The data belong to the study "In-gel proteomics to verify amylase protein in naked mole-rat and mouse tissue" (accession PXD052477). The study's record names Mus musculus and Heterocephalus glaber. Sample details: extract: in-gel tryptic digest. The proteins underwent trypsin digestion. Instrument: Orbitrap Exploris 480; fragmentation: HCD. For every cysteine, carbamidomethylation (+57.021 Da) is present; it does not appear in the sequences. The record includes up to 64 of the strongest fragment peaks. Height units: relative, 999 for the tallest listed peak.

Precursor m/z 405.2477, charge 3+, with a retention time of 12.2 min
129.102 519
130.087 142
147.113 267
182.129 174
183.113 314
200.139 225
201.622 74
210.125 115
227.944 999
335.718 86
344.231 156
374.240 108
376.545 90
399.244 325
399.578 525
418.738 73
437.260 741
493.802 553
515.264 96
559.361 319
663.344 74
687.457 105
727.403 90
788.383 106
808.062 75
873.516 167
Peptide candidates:
* QVLGEKGKNIK (confidence 0.99)
Modified residues: none
Chemical formula: C53H96N16O16
Share of listed intensity explained: 67%
Cleavages seen: 6 of 10
Precursor neutral mass: 1212.721 Da
Order taken from the database: Q1-V2, G4-E5, G7-K8, N9-I10
Identified fragments:
129.102 y1-H2O+
130.087 y1-NH3+
147.113 y1+
200.139 a2+
210.125 b2-H2O+
335.718 y6-NH3++
344.231 y6++
374.240 y3+
399.244 parent-H2O+++
399.578 parent-NH3+++
437.260 y8++
493.802 y9++
559.361 y5+
687.457 y6+
873.516 y8+